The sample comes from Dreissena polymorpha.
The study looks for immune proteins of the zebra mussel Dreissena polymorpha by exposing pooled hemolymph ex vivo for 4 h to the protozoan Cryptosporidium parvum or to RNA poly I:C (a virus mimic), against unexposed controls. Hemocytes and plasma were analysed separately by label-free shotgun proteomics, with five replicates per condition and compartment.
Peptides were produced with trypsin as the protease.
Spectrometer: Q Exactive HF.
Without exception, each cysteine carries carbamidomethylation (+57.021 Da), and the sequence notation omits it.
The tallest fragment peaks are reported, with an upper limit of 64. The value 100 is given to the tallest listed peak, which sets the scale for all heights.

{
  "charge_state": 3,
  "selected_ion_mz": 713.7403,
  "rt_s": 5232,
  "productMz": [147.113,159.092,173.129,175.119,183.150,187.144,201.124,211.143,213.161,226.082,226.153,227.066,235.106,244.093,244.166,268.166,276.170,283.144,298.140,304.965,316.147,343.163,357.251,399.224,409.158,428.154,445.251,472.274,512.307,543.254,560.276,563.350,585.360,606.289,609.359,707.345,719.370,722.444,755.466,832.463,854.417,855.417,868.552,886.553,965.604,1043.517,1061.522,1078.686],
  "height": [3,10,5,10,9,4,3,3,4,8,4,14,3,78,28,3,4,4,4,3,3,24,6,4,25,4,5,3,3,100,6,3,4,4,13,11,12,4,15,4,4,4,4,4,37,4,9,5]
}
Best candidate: DQVLSDFKQLPLGLLDLPK
Confidence: 99%
PTMs: none; Monoisotopic mass: 2138.1987 Da; Share of listed intensity explained: 56%; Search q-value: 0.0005; Protein: VWFD domain-containing protein (DPMN_105036, A0A9D4H8U5); Position in protein: 1259-1277; Taxon: Dreissena polymorpha; Measured neutral mass: 2138.199 Da
Matched peaks: 147.113: y(1) | 173.129: LS-CO internal | 183.150: LP-CO internal | 201.124: LS internal | 211.143: LP internal | 213.161: VL internal | 226.082: b(2)-H2O | 226.153: y(2)-H2O | 227.066: b(2)-NH3 | 244.093: b(2) | 244.166: y(2) | 268.166: PLG internal | 276.170: FK internal | 343.163: b(3) | 357.251: y(3) | 399.224: GLLD internal | 472.274: y(4) | 585.360: y(5) | 609.359: PLGLLD internal | 755.466: y(7) | 868.552: y(8) | 965.604: y(9) | 1043.517: b(9)-H2O | 1061.522: b(9) | 1078.686: y(10)